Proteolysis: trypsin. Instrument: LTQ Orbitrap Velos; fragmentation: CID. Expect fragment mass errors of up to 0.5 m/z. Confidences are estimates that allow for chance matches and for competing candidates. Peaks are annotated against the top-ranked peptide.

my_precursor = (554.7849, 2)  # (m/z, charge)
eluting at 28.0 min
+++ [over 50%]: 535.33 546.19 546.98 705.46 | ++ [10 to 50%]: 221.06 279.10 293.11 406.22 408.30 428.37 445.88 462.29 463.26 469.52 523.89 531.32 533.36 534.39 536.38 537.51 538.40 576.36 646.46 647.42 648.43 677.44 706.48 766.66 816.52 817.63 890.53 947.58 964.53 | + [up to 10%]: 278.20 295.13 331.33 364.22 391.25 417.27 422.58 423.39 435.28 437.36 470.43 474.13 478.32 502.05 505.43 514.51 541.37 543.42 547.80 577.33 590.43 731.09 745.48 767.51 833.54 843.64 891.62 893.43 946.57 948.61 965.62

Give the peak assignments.
293.11 → b2
364.22 → b3
391.25 → y3
435.28 → a4
462.29 → y4
463.26 → b4
533.36 → y5
546.19 → precursor-H2O++
576.36 → b5
577.33 → b5 M+1
646.46 → y6
745.48 → y7
816.52 → y8

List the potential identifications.
YEAVLAASER
Posterior probability: 99%